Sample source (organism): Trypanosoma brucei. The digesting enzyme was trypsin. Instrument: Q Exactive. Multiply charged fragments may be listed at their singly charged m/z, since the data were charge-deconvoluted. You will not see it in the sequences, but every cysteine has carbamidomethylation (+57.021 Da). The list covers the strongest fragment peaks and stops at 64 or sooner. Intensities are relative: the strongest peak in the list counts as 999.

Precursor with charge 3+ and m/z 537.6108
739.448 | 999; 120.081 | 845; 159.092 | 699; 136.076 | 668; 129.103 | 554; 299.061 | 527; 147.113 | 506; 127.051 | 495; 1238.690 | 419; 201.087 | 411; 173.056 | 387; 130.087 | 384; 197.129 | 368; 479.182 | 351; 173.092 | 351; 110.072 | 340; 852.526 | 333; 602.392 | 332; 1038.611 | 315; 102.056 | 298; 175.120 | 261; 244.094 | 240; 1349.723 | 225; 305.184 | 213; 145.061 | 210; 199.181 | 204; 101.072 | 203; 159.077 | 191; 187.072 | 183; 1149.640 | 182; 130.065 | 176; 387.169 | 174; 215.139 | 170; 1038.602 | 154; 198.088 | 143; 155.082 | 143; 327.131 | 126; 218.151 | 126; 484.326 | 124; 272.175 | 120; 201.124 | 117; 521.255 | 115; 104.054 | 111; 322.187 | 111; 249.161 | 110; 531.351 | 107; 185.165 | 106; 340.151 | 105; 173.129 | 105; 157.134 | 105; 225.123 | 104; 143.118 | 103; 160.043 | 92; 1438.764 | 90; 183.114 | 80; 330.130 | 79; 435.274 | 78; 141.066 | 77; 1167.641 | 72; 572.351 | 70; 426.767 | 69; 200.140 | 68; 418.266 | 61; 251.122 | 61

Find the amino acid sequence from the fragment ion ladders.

Precursor (3+) at m/z 537.6108: neutral mass 1609.811 Da.

y fragments, read from the C-terminus, starting with one water and one proton (19.018):
y1 147.113: +128.095 = K
y2 218.151: +71.038 = A
y3 305.184: +87.033 = S
y4 418.266: +113.082 = L/I
y5 531.351: +113.085 = L/I
y6 602.392: +71.041 = A
y7 739.448: +137.056 = H
y8 852.526: +113.078 = L/I
y9 1038.611: +186.085 = W
y11 1238.690: +200.079 = a gap consistent with A + E
y13 1438.764: +200.074 = a gap consistent with A + E
From the last y ion to the intact peptide (MH+): 172.05 = a gap consistent with D + G

b-ion series, N-terminus onward, starting at 1.007 (a proton):
b2 173.056: +172.049 = a gap consistent with D + G
b3 244.094: +71.038 = A

The complement of y 1238.690 lies 129.04 from b 244.094: E

So far the sequence reads [gap 172.049]AE[gap 200.079]WLHALLSAK, with masses in place of the unread parts. Mass does not tell L from I, so L stands for either.

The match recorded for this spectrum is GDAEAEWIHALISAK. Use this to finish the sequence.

172.049 = GD (calculated 172.048)
200.079 = AE (calculated 200.080)
Total: 1609.810 Da calculated, 1609.811 Da from the precursor.

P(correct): 99%
Peak assignments: {"102.056": "immonium E", "110.072": "immonium H", "129.103": "y1-H2O", "130.087": "y1-NH3", "141.066": "int. SA-H2O", "145.061": "a2", "147.113": "y1", "159.077": "int. SA", "159.092": "immonium W", "173.056": "b2", "173.092": "int. AE-CO", "187.072": "int. DA", "200.140": "y2-H2O", "201.087": "int. AE", "201.124": "y2-NH3", "218.151": "y2", "244.094": "b3", "305.184": "y3", "322.187": "int. IHA", "330.130": "int. EAE", "387.169": "int. AEW", "418.266": "y4", "426.767": "y8 2+", "435.274": "int. IHAL", "531.351": "y5", "602.392": "y6", "739.448": "y7", "852.526": "y8", "1038.611": "y9", "1149.640": "y10-H2O", "1238.690": "y11", "1349.723": "y12-H2O", "1438.764": "y13"}